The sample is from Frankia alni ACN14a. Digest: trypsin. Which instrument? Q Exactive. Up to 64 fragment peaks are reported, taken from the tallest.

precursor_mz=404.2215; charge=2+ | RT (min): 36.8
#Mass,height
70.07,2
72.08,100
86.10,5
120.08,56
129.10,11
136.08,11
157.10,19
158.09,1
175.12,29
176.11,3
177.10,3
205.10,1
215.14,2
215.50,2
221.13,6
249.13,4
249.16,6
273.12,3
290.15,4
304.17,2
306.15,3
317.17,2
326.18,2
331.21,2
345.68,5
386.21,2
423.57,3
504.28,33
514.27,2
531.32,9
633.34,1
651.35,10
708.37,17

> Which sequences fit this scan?
VGFTLDR (confidence 99%)

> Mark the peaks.
175.12  y1
290.15  y2
504.28  y4
651.35  y5
326.18  y5^2
708.37  y6
157.10  b2
304.17  b3
158.09  y1-NH3
273.12  y2-NH3
386.21  y3-NH3
317.17  y5-H2O^2
345.68  y6-H2O^2
129.10  a2
177.10  int(GF-CO)
205.10  int(GF)
215.14  int(TL)
221.13  int(FT-CO)
249.13  int(FT)
306.15  int(GFT)
72.08  immonium V
86.10  immonium L/I
120.08  immonium F

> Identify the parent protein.
Type 1 encapsulin shell protein (FRAAL4503, Q0RH88), residues 81 to 87.

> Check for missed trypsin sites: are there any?
It has none.

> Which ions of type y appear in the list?
y1, y2, y4, y5 and y6.

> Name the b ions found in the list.
b2 and b3.